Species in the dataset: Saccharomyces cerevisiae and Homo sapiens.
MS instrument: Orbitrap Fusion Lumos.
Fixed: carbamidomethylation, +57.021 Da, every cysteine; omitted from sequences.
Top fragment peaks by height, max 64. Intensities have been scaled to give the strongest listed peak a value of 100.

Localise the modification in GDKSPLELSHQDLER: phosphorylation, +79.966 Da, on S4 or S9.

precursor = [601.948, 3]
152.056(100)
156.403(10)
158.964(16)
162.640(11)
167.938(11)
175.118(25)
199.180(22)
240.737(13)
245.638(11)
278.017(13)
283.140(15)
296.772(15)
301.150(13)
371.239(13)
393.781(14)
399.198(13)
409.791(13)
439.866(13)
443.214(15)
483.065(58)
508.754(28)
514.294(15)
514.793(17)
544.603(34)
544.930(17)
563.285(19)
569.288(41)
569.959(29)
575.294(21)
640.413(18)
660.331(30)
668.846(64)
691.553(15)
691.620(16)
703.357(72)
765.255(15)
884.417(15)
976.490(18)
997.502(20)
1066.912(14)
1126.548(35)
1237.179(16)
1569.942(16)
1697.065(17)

The modification resides on S4; written in full, GDKS(ph)PLELSHQDLER. It is S4, and not S9, that fits y11++ at 668.846, y8 at 997.502 and y9 at 1126.548.

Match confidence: very high
Labelled peaks: y1 +R at 175.118; y5 at 660.331; y6++ +H at 399.198; y7 +S at 884.417; y8 +L at 997.502; y9 +E at 1126.548; y11++ +PL at 668.846; y13+++ +KS(ph) at 544.603; b3 +GDK at 301.150; y12-H3PO4++ at 703.357; b3-H2O at 283.140; parent-H3PO4+++ at 569.288; y13+++ isotope at 544.930